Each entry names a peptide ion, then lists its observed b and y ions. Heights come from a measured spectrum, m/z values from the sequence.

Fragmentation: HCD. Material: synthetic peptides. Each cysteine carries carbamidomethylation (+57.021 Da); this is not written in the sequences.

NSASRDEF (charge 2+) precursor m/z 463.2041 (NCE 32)
1) 811.3581	380 <y7>
2) 760.3220	70 <b7>
3) 724.3260	999 <y6>
4) 653.2889	899 <y5>
5) 631.2794	50 <b6>
6) 566.2569	80 <y4>
7) 273.1194	50 <b3>
8) 202.0822	260 <b2>
9) 166.0863	490 <y1>

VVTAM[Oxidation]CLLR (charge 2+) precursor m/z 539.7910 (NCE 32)
1) 979.5063	70 <y8>
2) 880.4379	999 <y7>
3) 779.3903	280 <y6>
4) 708.3531	270 <y5>
5) 561.3177	210 <y4>
6) 490.2568	40 <y8^2>
7) 440.7226	110 <y7^2>
8) 401.2871	50 <y3>
9) 390.1988	80 <y6^2>
10) 354.6802	120 <y5^2>
11) 300.1918	50 <b3>
12) 288.2030	70 <y2>
13) 199.1441	360 <b2>
14) 175.1190	120 <y1>

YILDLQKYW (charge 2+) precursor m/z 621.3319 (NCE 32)
1) 1078.5931	50 <y8>
2) 1037.5667	140 <b8>
3) 965.5091	609 <y7>
4) 874.5033	70 <b7>
5) 852.4250	310 <y6>
6) 746.4083	60 <b6>
7) 737.3981	230 <y5>
8) 624.3140	170 <y4>
9) 618.3497	40 <b5>
10) 505.2657	180 <b4>
11) 496.2554	559 <y3>
12) 483.2582	20 <y7^2>
13) 390.2387	60 <b3>
14) 369.2027	20 <y5^2>
15) 368.1605	200 <y2>
16) 277.1547	999 <b2>
17) 205.0972	360 <y1>

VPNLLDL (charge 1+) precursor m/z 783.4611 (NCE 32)
1) 684.3926	460 <y6>
2) 652.3665	410 <b6>
3) 537.3395	370 <b5>
4) 473.2970	30 <y4>
5) 424.2554	999 <b4>
6) 360.2129	40 <y3>
7) 311.1714	729 <b3>
8) 247.1288	80 <y2>
9) 197.1284	260 <b2>

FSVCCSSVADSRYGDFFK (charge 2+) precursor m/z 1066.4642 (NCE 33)
1) 1985.8157	30 <b17>
2) 1838.7472	40 <b16>
3) 1798.7523	170 <y15>
4) 1691.6788	220 <b15>
5) 1638.7217	340 <y14>
6) 1478.6910	440 <y13>
7) 1391.6591	330 <y12>
8) 1304.6270	260 <y11>
9) 1205.5586	509 <y10>
10) 1134.5215	260 <y9>
11) 1019.4945	999 <y8>
12) 992.9301	140 <y17^2>
13) 949.4140	190 <y16^2>
14) 932.4625	40 <y7>
15) 899.8798	500 <y15^2>
16) 846.3431	40 <b15^2>
17) 819.8645	120 <y14^2>
18) 776.3614	140 <y6>
19) 696.3331	40 <y12^2>
20) 613.2980	90 <y5>
21) 556.2766	70 <y4>
22) 494.2068	100 <b4>
23) 441.2496	300 <y3>
24) 334.1761	120 <b3>
25) 294.1812	310 <y2>
26) 235.1077	290 <b2>
27) 147.1128	310 <y1>

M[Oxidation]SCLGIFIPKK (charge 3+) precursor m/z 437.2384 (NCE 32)
1) 915.6026	10 <y8>
2) 802.5186	60 <y7>
3) 745.4971	20 <y6>
4) 678.2949	40 <b6>
5) 632.4130	200 <y5>
6) 565.2109	110 <b5>
7) 508.1894	30 <b4>
8) 485.3446	160 <y4>
9) 458.3049	10 <y8^2>
10) 401.7629	40 <y7^2>
11) 395.1053	120 <b3>
12) 372.2605	999 <y3>
13) 316.7101	30 <y5^2>
14) 275.2078	100 <y2>
15) 243.1759	10 <y4^2>
16) 235.0747	50 <b2>
17) 186.6339	30 <y3^2>
18) 147.1128	80 <y1>

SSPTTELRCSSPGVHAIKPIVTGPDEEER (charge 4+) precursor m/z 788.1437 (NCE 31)
1) 1482.7799	40 <y13>
2) 1459.6846	60 <b14>
3) 1369.6958	110 <y12>
4) 1360.6162	30 <b13>
5) 1241.6008	649 <y11>
6) 1206.5419	90 <b11>
7) 1144.5481	60 <y10>
8) 1119.5099	20 <b10>
9) 1109.5861	40 <b21^2>
10) 1060.0519	40 <b20^2>
11) 1032.4779	270 <b9>
12) 1031.4640	310 <y9>
13) 1021.5119	20 <y28^3>
14) 1003.5098	30 <b19^2>
15) 992.5012	270 <y27^3>
16) 972.5129	90 <y18^2>
17) 960.1503	90 <y26^3>
18) 954.9835	50 <b18^2>
19) 932.3956	999 <y8>
20) 926.4677	60 <y25^3>
21) 923.9865	60 <y17^2>
22) 895.4758	20 <y16^2>
23) 892.7852	20 <y24^3>
24) 890.9360	80 <b17^2>
25) 863.4427	20 <b25^3>
26) 849.7710	30 <y23^3>
27) 845.9416	130 <y15^2>
28) 834.3939	130 <b16^2>
29) 831.3479	799 <y7>
30) 798.8754	100 <b15^2>
31) 777.4121	40 <y14^2>
32) 774.3264	559 <y6>
33) 741.8936	20 <y13^2>
34) 730.3459	30 <b14^2>
35) 707.0370	30 <b20^3>
36) 685.3515	90 <y12^2>
37) 680.8117	20 <b13^2>
38) 677.6884	30 <y19^3>
39) 677.2737	160 <y5>
40) 648.6777	70 <y18^3>
41) 636.9914	10 <b18^3>
42) 621.3041	120 <y11^2>
43) 603.7746	20 <b11^2>
44) 564.2968	80 <y15^3>
45) 562.2467	280 <y4>
46) 516.7426	60 <b9^2>
47) 516.2357	10 <y9^2>
48) 466.7014	100 <y8^2>
49) 433.2041	80 <y3>
50) 416.1776	140 <y7^2>
51) 387.6669	370 <y6^2>
52) 373.1718	20 <b4>
53) 304.1616	190 <y2>
54) 175.1190	140 <y1>
55) 175.0713	270 <b2>

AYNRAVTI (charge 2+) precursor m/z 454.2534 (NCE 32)
1) 836.4625	140 <y7>
2) 776.4050	420 <b7>
3) 675.3573	999 <b6>
4) 673.3992	849 <y6>
5) 576.2889	609 <b5>
6) 559.3562	60 <y5>
7) 505.2518	410 <b4>
8) 388.7061	40 <b7^2>
9) 288.6481	30 <b5^2>
10) 253.1295	50 <b4^2>
11) 235.1077	100 <b2>
12) 233.1496	819 <y2>
13) 132.1019	549 <y1>